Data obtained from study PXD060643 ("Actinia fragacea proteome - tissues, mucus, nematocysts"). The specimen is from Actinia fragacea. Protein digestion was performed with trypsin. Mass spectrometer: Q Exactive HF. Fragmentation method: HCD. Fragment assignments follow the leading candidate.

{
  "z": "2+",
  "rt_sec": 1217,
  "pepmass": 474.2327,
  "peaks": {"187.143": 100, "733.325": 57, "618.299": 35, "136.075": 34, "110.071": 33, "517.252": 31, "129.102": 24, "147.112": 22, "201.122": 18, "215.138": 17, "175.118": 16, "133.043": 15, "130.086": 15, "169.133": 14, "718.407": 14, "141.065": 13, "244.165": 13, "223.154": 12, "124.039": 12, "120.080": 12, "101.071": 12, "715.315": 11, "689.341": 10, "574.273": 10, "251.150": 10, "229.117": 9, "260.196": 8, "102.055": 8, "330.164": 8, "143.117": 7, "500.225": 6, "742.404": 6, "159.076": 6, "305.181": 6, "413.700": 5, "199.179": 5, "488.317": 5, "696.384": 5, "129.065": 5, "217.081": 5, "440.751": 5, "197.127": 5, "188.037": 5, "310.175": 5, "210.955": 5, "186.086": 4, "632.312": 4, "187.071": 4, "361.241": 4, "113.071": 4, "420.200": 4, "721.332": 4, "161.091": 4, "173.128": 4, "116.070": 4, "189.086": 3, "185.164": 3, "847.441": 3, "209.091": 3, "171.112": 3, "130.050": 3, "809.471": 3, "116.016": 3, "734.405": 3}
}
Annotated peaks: 175.118 y(1); 187.143 a(2); 197.127 b(2)-H2O; 215.138 b(2); 330.164 b(3); 420.200 y(3); 500.225 y(4)-NH3; 517.252 y(4); 618.299 y(5); 715.315 y(6)-H2O; 733.325 y(6)
Sequence: TLDTPMNR, probability 0.99
Error: -3.6 ppm
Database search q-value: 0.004